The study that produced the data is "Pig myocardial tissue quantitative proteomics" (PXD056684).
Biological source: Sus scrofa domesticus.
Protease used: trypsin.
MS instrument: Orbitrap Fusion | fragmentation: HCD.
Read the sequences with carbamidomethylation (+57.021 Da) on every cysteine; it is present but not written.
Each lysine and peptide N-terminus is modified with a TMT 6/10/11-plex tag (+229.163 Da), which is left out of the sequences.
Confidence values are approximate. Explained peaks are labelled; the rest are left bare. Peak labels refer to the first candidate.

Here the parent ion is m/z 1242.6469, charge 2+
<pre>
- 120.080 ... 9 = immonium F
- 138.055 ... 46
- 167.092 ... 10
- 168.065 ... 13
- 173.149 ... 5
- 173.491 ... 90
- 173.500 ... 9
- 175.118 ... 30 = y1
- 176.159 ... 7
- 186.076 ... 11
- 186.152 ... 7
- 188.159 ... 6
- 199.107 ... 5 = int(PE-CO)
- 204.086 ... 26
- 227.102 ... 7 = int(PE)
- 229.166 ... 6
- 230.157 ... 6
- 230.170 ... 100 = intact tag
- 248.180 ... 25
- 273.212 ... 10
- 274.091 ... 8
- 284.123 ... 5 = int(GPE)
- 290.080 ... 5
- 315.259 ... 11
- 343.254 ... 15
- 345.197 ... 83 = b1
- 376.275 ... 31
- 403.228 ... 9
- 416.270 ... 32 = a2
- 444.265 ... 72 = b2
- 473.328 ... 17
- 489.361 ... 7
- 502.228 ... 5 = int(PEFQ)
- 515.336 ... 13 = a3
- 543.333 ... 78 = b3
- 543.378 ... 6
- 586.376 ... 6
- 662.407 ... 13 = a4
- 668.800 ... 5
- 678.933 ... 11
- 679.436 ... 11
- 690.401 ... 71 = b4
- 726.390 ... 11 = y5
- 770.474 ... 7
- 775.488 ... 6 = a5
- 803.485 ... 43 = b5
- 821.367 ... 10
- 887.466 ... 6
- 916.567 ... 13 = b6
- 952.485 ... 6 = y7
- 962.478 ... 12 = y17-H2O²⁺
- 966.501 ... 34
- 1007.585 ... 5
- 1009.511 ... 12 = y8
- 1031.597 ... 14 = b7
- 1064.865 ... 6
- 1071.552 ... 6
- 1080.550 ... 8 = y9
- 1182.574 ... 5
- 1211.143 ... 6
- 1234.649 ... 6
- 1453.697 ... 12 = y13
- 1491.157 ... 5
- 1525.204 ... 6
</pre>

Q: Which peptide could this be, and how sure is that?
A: {"DVVFLIDGSQTAGPEFQYIR": "99%"}

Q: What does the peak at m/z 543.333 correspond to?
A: For m/z 543.333, the assignment is b3: the first 3 residues (DVV), charge 1+.

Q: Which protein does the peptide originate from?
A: Collagen alpha-3(VI) chain (COL6A3, A0A8D0XST9), residues 1232 to 1251; the same sequence is also encoded elsewhere (other genes: 97).